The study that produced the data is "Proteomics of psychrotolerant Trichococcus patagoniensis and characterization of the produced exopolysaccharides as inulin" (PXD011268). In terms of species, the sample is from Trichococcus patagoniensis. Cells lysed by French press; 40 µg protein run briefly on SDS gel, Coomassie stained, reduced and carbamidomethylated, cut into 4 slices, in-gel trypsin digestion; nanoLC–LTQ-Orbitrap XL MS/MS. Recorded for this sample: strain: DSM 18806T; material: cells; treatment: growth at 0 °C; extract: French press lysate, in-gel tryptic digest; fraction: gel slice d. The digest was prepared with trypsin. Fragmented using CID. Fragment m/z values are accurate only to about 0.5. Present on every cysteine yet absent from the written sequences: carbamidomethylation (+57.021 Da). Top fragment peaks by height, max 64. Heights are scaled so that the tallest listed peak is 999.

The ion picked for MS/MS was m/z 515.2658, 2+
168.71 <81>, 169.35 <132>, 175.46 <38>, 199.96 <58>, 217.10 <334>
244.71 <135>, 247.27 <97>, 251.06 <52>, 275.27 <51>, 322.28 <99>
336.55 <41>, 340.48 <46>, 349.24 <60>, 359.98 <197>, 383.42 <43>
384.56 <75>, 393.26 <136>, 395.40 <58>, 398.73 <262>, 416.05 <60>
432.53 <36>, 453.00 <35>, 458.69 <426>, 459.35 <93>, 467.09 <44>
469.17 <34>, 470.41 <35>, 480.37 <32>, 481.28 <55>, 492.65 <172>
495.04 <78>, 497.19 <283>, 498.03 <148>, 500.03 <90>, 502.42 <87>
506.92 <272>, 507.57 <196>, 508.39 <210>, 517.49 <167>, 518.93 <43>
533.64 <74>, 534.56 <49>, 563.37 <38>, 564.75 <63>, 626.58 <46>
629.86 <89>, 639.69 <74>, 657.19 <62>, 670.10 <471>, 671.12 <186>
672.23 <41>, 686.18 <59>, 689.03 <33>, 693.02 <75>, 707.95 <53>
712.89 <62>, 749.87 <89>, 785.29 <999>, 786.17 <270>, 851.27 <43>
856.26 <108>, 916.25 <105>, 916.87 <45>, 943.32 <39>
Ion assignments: 217.10 a2, 359.98 b3, 393.26 y6++, 458.69 y7++, 495.04 a4, 670.10 y5, 671.12 y5 isotope, 785.29 y6, 786.17 y6 isotope, 916.25 y7
Matches: {"IMDYGKFR": "99%"}
Modifications: none
Molecular formula: C47H72N12O12S
Calculated monoisotopic mass: 1028.5113 Da
Precursor error: +5.5 ppm
Bonds covered: 3 of 7
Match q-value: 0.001
Species: Trichococcus patagoniensis
Precursor neutral mass: 1028.517 Da